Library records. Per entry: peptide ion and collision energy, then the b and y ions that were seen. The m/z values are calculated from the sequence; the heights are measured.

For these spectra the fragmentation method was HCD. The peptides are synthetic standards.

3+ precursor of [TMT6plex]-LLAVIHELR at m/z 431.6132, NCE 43
175.119 | 54 (y1)
277.656 | 60 (y4²⁺)
288.203 | 73 (y2)
334.198 | 2 (y5²⁺)
343.254 | 75 (b1)
417.246 | 31 (y3)
456.338 | 88 (b2)
527.375 | 100 (b3)
554.305 | 31 (y4)
626.444 | 19 (b4)
667.389 | 9 (y5)
739.528 | 2 (b5)
766.457 | 1 (y6)
837.494 | 1 (y7)

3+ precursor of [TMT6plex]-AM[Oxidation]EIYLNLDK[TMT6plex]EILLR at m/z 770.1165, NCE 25
175.119 | 26 (y1)
288.203 | 3 (y2)
301.207 | 7 (b1)
401.287 | 3 (y3)
448.243 | 1 (b2)
500.839 | 100 (y6²⁺)
514.371 | 13 (y4)
558.353 | 4 (y7²⁺)
577.285 | 5 (b3)
614.895 | 4 (y8²⁺)
643.414 | 2 (y5)
671.916 | 4 (y9²⁺)
690.369 | 5 (b4)
728.458 | 5 (y10²⁺)
809.990 | 5 (y11²⁺)
833.468 | 2 (b10²⁺)
853.433 | 6 (b5)
866.532 | 13 (y12²⁺)
897.989 | 20 (b11²⁺)
931.053 | 4 (y13²⁺)
954.531 | 8 (b12²⁺)
966.517 | 3 (b6)
1004.571 | 6 (y14²⁺)
1011.073 | 11 (b13²⁺)
1067.615 | 26 (b14²⁺)
1080.560 | 2 (b7)
1115.699 | 2 (y7)
1308.671 | 26 (b9)
1342.826 | 2 (y9)

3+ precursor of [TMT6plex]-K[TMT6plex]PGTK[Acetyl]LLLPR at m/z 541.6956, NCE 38
175.119 | 22 (y1)
272.172 | 24 (y2)
294.218 | 61 (b1²⁺)
342.744 | 3 (b2²⁺)
371.255 | 7 (b3²⁺)
385.256 | 13 (y3)
421.779 | 7 (b4²⁺)
498.340 | 21 (y4)
506.831 | 70 (b5²⁺)
518.829 | 19 (y9²⁺)
563.373 | 100 (b6²⁺)
587.428 | 29 (b1)
611.424 | 20 (y5)
619.915 | 75 (b7²⁺)
676.458 | 22 (b8²⁺)
781.529 | 9 (y6)
882.577 | 5 (y7)
939.599 | 9 (y8)
1036.651 | 78 (y9)

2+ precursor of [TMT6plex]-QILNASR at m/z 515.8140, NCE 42
175.119 | 88 (y1)
262.151 | 9 (y2)
333.188 | 11 (y3)
358.229 | 100 (b1)
447.231 | 13 (y4)
471.313 | 99 (b2)
560.315 | 24 (y5)
584.397 | 54 (b3)
673.399 | 30 (y6)
698.440 | 62 (b4)
769.477 | 19 (b5)

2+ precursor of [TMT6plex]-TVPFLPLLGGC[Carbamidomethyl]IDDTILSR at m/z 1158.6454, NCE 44
175.119 | 17 (y1)
262.151 | 6 (y2)
331.218 | 100 (b1)
375.235 | 6 (y3)
430.286 | 57 (b2)
488.319 | 4 (y4)
527.339 | 5 (b3)
589.367 | 36 (y5)
674.407 | 20 (b4)
704.394 | 21 (y6)
787.492 | 12 (b5)
819.421 | 2 (y7)
932.505 | 2 (y8)
997.628 | 1 (b7)
1092.535 | 1 (y9)
1149.557 | 2 (y10)
1206.578 | 5 (y11)
1319.662 | 2 (y12)
1529.799 | 6 (y14)
1887.004 | 1 (y17)

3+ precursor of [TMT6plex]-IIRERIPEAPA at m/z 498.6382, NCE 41
187.108 | 100 (y2)
258.145 | 4 (y3)
306.723 | 4 (b3²⁺)
343.254 | 13 (b1)
371.245 | 4 (b4²⁺)
449.295 | 13 (b5²⁺)
456.338 | 8 (b2)
505.837 | 1 (b6²⁺)
554.364 | 6 (b7²⁺)
612.439 | 2 (b3)
618.885 | 36 (b8²⁺)
654.404 | 3 (b9²⁺)
741.482 | 4 (b4)
753.425 | 2 (y7)
882.468 | 2 (y8)